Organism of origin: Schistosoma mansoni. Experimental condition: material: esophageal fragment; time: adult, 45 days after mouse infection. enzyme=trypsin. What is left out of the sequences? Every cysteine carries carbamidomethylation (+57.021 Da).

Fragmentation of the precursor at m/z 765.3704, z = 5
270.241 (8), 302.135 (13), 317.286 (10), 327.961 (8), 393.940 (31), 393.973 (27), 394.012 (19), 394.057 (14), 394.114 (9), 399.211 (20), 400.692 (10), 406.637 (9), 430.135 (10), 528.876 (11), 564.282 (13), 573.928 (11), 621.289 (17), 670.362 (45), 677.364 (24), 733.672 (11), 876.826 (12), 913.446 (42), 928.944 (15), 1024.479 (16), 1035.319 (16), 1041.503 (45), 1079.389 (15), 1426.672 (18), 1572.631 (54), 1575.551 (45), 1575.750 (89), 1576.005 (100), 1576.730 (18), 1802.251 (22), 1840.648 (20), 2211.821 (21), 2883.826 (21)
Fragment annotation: y3 = 399.211, y6 = 670.362, y8 = 913.446, y9 = 1041.503, y9-NH3 = 1024.479
Peptide candidates:
  LLTEAFTCRPDVTYLNPDWDNFIQQDGTISHR (prob. 60%)
Measured neutral mass: 3821.816 Da